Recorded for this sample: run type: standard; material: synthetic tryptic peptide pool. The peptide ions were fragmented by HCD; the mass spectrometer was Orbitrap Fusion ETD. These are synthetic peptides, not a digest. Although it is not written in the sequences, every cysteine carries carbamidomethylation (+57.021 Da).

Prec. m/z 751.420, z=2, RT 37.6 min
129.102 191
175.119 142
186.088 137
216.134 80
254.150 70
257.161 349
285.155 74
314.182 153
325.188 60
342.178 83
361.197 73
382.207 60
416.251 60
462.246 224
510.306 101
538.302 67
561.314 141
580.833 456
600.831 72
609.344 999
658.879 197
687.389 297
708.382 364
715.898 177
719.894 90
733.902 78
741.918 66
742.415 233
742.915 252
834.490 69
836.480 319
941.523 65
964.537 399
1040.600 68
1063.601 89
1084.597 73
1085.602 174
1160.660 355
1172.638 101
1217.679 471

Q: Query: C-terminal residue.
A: Arginine, written R.

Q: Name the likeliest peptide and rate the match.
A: AGGVGPVQKFVTWR (0.99)

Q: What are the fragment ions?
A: 175.12 -> y1; 186.09 -> b3; 254.15 -> VGP internal; 257.16 -> a4; 285.16 -> b4; 314.18 -> a5; 325.19 -> PVQ internal; 342.18 -> b5; 361.20 -> y2; 382.21 -> GPVQ internal; 462.25 -> y3; 510.31 -> a7; 538.30 -> b7; 561.31 -> y4; 580.83 -> y9^2; 600.83 -> y10-NH3^2; 609.34 -> y10^2; 658.88 -> y11^2; 687.39 -> y12^2; 708.38 -> y5; 715.90 -> y13^2; 742.42 -> precursor-H2O^2; 742.92 -> precursor-H2O^2 M+1; 836.48 -> y6; 941.52 -> b10; 964.54 -> y7; 1063.60 -> y8; 1160.66 -> y9; 1217.68 -> y10